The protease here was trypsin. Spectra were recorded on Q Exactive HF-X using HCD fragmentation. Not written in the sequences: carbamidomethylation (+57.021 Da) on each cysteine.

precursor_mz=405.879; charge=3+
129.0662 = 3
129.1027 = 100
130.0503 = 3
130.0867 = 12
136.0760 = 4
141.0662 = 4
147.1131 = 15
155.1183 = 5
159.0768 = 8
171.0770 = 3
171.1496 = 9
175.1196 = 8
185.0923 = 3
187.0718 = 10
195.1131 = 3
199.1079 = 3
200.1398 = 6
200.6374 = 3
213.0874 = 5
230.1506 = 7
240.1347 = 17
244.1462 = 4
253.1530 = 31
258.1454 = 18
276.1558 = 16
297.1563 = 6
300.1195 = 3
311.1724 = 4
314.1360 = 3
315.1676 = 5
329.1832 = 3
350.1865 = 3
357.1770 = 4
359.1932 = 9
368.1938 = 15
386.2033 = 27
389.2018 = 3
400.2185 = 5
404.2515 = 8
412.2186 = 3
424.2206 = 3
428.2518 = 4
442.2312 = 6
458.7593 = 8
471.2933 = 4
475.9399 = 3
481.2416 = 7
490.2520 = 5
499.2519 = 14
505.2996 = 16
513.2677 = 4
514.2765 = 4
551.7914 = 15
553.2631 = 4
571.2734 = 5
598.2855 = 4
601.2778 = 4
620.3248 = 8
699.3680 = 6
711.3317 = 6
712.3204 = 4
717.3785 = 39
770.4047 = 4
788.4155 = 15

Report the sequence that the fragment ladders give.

The neutral mass of the precursor (m/z 405.879, 3+) is 1214.615 Da.

Stepping through the y ions from the C-terminus, beginning from water plus a proton (19.018):
y1 147.1131: +128.0953 = K
y2 276.1558: +129.0427 = E
y3 404.2515: +128.0957 = K
y4 505.2996: +101.0481 = T
y5 620.3248: +115.0252 = D
y6 717.3785: +97.0537 = P
y7 788.4155: +71.0370 = A
Gap from the last y ion to MH+: 427.21 = an open gap

b ladder, starting at 1.007 for a proton, read from the N-terminus:
b 171.0770: +170.0697 = an open gap
b 300.1195: +129.0425 = E
b 499.2519: +199.1324 = a gap (could be A + K, in either order)
b 711.3317: +212.0798 = a gap (could be D + P, in either order)

Given the precursor mass, the b ion at 300.1195 and the y ion at 788.4155 break bonds that are 128.09 apart: K

What the steps support is [gap 170.0697]EKAPDTKEK; they leave the rest open.

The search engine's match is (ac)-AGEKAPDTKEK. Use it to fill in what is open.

The gap of 170.0697 is (ac)-AG, calculated 170.069.
The peptide's calculated mass is 1214.614 Da.

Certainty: 0.99
What each peak is: y1-H2O at 129.1027, y1-NH3 at 130.0867, y1 at 147.1131, int(GE-CO) at 159.0768, b2 at 171.0770, int(PD-CO) at 185.0923, int(GE) at 187.0718, int(KA) at 200.1398, int(PD) at 213.0874, int(TK) at 230.1506, y4-H2O^2 at 244.1462, y4^2 at 253.1530, y2-H2O at 258.1454, y2 at 276.1558, int(GEK-H2O) at 297.1563, b3 at 300.1195, int(EKA-H2O) at 311.1724, int(PDT) at 314.1360, int(GEK) at 315.1676, int(EKA) at 329.1832, y6-H2O^2 at 350.1865, y6^2 at 359.1932, y10^3 at 368.1938, int(GEKA) at 386.2033, y3 at 404.2515, int(KAPD) at 412.2186, int(PDTK) at 442.2312, y8^2 at 458.7593, b5-H2O at 481.2416, b5 at 499.2519, y4 at 505.2996, y9-H2O^2 at 514.2765, y10^2 at 551.7914, int(PDTKE) at 571.2734, y5 at 620.3248, y6-H2O at 699.3680, b7 at 711.3317, y6 at 717.3785, y7-H2O at 770.4047, y7 at 788.4155